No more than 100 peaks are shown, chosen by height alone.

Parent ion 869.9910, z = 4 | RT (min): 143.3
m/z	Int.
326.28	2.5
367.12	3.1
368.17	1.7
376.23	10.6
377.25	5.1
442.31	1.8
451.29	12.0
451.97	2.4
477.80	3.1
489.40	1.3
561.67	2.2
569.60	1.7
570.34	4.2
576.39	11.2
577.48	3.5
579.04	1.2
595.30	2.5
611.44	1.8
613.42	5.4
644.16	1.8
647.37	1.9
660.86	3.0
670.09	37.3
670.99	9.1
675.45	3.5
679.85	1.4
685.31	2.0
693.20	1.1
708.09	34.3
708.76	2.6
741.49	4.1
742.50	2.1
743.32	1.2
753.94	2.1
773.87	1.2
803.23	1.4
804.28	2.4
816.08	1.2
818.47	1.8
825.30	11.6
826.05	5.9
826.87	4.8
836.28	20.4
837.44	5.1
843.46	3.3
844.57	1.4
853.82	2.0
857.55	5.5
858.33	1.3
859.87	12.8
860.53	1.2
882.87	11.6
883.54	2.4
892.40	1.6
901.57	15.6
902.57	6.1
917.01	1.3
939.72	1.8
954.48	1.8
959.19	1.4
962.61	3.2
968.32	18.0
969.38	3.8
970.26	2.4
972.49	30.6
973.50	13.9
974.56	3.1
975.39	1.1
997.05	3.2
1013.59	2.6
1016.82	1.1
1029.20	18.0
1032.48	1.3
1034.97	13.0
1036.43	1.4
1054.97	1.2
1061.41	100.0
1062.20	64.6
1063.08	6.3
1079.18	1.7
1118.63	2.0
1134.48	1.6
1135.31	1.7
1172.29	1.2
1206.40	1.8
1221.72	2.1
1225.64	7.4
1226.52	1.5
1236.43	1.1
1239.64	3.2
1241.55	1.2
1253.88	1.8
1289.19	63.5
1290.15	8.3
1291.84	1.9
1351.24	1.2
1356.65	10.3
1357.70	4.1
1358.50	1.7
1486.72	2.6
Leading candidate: [+229.1629]-LVQN[+0.9840]GTEPSSLPFLDPNARPLVPEVSIK[+229.1629]
Estimated confidence: 0.95
PTMs: a TMT 6/10/11-plex tag on the N-terminus, deamidation on N4 and a TMT 6/10/11-plex tag on K28 | Matched intensity: 51% | Bonds covered: 10 of 27 | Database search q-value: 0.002 | Species: Homo sapiens
Assigned peaks: 376.23 (y1), 451.29 (y6(2+)), 570.34 (b3), 576.39 (y3), 577.48 (y3 13C), 675.45 (y4), 685.31 (b4), 708.09 (y17(3+)), 825.30 (y13(2+) or b6-H2O), 843.46 (b6), 844.57 (b6 13C), 857.55 (b14(2+)), 882.87 (y14(2+)), 883.54 (y6-H2O), 901.57 (y6), 902.57 (y6 13C), 972.49 (b7), 973.50 (b7 13C), 1061.41 (y17(2+)), 1225.64 (b10-H2O), 1226.52 (b10-H2O 13C), 1289.19 (b22(2+)), 1356.65 (b11), 1357.70 (b11 13C)

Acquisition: Species: Homo sapiens. Protein cleavage by trypsin. Fragmentation was carried out by CID, with Orbitrap Fusion Lumos as the instrument. Fragments were measured at unit resolution, so match them within 0.5 m/z.